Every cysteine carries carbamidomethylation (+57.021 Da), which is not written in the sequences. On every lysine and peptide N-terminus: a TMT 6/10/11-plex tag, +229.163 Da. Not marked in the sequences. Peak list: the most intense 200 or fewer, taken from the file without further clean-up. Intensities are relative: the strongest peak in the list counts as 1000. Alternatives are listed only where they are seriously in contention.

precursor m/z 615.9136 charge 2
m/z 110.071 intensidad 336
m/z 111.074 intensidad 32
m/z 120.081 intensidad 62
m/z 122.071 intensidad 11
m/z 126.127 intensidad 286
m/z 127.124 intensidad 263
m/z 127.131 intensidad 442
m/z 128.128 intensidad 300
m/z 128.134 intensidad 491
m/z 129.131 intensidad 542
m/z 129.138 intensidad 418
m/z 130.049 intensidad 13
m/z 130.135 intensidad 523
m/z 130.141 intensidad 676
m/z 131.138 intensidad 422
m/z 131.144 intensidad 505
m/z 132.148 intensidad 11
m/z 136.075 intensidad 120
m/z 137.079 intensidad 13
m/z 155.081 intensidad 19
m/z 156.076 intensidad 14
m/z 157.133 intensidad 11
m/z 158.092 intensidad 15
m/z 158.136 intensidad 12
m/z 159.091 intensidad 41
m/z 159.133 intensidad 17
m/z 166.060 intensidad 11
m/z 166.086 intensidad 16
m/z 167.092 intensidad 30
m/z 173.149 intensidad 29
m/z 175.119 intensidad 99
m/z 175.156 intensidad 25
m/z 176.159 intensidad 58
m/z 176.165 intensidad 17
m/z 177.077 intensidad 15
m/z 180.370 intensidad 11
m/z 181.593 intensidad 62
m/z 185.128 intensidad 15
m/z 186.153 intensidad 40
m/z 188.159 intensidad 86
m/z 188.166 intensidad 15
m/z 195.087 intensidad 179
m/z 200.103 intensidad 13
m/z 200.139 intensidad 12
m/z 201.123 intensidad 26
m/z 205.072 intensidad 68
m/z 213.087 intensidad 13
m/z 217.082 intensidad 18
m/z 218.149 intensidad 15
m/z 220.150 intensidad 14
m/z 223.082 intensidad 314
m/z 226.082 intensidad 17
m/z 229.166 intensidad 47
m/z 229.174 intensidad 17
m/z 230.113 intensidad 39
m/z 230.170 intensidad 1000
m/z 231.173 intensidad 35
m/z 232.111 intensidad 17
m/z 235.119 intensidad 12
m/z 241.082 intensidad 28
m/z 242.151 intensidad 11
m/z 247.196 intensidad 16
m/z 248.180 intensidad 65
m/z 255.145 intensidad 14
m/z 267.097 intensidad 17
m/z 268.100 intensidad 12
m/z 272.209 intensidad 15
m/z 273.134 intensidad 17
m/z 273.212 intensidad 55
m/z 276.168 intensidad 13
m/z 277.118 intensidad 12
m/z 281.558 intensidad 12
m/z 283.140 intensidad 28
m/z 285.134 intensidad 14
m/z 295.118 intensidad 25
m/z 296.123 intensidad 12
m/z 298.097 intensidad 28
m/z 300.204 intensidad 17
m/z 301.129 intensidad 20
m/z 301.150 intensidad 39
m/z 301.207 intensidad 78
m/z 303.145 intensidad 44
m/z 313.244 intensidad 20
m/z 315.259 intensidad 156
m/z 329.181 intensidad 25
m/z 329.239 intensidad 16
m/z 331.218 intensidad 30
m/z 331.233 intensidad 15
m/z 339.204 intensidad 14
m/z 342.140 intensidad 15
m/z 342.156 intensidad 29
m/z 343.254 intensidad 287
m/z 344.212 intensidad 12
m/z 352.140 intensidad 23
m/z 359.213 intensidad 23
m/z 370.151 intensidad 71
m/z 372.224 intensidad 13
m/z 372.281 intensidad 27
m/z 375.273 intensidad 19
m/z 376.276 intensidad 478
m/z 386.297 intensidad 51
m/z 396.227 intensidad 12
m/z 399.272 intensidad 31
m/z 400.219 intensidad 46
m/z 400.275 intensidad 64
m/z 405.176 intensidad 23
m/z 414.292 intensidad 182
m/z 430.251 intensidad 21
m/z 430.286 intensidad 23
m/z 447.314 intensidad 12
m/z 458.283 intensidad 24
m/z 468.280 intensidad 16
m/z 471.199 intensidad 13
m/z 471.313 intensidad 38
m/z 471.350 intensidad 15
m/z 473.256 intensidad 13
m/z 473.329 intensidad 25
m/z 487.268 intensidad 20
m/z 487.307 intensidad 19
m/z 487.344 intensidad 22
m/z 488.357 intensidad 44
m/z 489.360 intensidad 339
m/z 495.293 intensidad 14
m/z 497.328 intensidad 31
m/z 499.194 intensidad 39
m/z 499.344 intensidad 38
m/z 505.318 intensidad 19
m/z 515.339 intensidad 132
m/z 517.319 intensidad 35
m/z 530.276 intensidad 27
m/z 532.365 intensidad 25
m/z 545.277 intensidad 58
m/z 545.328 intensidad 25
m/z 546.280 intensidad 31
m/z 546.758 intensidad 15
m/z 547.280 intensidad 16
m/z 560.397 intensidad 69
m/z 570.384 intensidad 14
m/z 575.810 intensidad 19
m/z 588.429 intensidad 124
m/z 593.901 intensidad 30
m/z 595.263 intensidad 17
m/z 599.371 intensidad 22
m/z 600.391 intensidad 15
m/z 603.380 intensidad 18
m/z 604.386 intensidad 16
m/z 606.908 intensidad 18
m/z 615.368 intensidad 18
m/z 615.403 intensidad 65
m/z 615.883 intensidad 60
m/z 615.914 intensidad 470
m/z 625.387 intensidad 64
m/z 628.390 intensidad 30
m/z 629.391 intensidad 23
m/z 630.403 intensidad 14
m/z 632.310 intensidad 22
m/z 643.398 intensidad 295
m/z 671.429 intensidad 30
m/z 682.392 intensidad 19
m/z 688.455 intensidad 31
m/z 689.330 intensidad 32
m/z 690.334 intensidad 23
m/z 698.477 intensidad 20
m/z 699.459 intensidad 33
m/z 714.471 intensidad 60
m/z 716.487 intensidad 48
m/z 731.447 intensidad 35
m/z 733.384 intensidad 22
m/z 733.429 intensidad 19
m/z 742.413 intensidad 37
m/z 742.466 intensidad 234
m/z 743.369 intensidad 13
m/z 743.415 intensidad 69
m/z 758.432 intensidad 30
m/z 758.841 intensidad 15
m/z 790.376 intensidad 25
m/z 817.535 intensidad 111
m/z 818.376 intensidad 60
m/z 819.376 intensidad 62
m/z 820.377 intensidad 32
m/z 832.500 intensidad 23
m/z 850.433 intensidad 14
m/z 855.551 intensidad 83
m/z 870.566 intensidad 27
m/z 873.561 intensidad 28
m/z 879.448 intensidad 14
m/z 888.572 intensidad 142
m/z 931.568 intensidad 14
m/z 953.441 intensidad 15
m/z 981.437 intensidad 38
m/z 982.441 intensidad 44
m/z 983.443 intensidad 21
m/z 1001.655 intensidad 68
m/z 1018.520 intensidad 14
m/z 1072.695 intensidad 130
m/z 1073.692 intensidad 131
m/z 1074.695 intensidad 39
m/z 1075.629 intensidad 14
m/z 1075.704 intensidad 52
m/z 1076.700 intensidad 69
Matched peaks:
y1+ 376.276
y2+ 489.360
y3+ 588.429
y4+ 716.487
y5+ 817.535
y6+ 888.572
b1+ 343.254
b2+ 414.292
b3+ 515.339
b4+ 643.398
b5+ 742.466
b6+ 855.551
y2-H2O+ 471.350
y4-H2O+ 698.477
y4-NH3+ 699.459
y6-H2O+ 870.566
b3-H2O+ 497.328
b4-H2O+ 625.387
a1+ 315.259
a2+ 386.297
a3+ 487.344
a4+ 615.403
a5+ 714.471
parent-H2O++ 606.908
parent++ 615.914
internal ATQ-H2O 283.140
internal ATQ 301.150
internal TQV 329.181
internal ATQV 400.219
cleaved tag 230.170
reporter ion 126.127
reporter ion 127.124
reporter ion 127.131
reporter ion 128.128
reporter ion 128.134
reporter ion 129.131
reporter ion 129.138
reporter ion 130.135
reporter ion 130.141
reporter ion 131.138
reporter ion 131.144
reporter ion isotope 132.148
cleaved tag isotope 231.173
First choice: LATQVIK (99%)
Molecular formula: C51[13C]8H105N11[15N]2O14
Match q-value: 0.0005

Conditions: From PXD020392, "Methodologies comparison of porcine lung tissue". Material from Sus scrofa domesticus was analysed. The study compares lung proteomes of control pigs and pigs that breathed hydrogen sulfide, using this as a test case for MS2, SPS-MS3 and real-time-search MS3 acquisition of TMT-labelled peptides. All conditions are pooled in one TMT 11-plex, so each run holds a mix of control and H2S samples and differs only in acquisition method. Proteins were cut into peptides with trypsin. These are HCD spectra acquired on Orbitrap Fusion Lumos.